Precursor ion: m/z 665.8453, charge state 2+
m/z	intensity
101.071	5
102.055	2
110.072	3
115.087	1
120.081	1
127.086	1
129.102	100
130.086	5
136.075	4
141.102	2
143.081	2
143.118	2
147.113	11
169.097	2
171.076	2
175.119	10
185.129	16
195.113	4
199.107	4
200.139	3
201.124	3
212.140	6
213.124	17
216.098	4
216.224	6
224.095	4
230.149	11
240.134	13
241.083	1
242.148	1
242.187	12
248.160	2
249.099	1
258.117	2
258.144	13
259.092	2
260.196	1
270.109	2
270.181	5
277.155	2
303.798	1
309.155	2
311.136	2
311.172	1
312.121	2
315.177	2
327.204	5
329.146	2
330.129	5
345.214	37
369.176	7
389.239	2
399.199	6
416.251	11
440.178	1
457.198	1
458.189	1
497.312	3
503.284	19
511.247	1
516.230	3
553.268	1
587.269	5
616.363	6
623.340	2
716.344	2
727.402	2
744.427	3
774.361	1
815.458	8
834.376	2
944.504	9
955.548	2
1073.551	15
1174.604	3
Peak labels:
mz,ion
101.071,imm. Q
102.055,imm. E
129.102,a1
130.086,y1-NH3
141.102,AP-CO internal
147.113,y1
169.097,AP internal
199.107,PT internal
201.124,IS internal
230.149,a2
240.134,b2-H2O
241.083,EE-H2O internal
242.148,QI internal
248.160,y2
258.144,b2
259.092,EE internal
311.136,EAQ-H2O internal
312.121,EEA-H2O internal
327.204,y3-H2O
329.146,EAQ internal
330.129,EEA internal
345.214,y3
369.176,b3-H2O
416.251,y4
458.189,EEAQ internal
503.284,y5
516.230,b4
587.269,b5
616.363,y6
727.402,y7-NH3
744.427,y7
815.458,y8
944.504,y9
1073.551,y10
1174.604,y11
Likeliest peptide: [+57.0215]-VTEEAQISAPTK
Probability: 0.90
Formula: C56H95N15O22
Mass error: -1.2 ppm
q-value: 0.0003
Protein match: Collagen alpha-1(XI) chain (Col11a1, Q61245)
Position in protein: 75-86
Species: Mus musculus
Measured neutral mass: 1329.676 Da

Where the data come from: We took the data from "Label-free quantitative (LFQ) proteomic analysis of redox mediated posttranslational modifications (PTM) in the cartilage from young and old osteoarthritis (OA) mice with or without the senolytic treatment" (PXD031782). Material from Mus musculus was analysed. The sample: strain: C57BL/6; material: knee joint cartilage; health: osteoarthritis (anterior cruciate ligament transection). The protein sample was treated with trypsin for digestion. Mass spectrometer: Q Exactive HF.